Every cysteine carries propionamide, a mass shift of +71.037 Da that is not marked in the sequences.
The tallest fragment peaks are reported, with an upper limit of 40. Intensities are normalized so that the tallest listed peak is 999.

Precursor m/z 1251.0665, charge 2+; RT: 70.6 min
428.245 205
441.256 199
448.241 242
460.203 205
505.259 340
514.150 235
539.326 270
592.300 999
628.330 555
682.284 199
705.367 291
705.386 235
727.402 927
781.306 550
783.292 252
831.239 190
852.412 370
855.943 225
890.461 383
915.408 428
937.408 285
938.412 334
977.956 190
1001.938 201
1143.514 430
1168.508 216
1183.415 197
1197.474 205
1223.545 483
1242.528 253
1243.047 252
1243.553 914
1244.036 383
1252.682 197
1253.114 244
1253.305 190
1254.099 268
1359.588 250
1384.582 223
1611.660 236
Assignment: IADISQVYTQNAEMRPLGCCM(ox) (confidence 0.25) / IADISQVYTQNAEMRP(ox)LGCCM (confidence 0.20) / IADISQVYTQNAEM(ox)RPLGCCM (confidence 0.10)
Same sequence; the site is what is uncertain.
Measured neutral mass: 2500.118 Da
Peak identities (best match): 514.150 [y3]; 781.306 [y6]; 937.408 [y7]; 1197.474 [y9]; 1611.660 [y13]; 628.330 [b6]; 727.402 [b7]; 890.461 [b8]; 852.412 [b15-17(2+)]; 938.412 [y7 isotope]

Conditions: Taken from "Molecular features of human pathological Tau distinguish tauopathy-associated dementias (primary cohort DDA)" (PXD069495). The sample analysed here came from Homo sapiens. Conditions of this sample: material: cerebral cortex; clinical group: Alzheimer disease; extract: sarkosyl-insoluble fraction. Cleaved with trypsin. Acquisition was done on timsTOF Pro.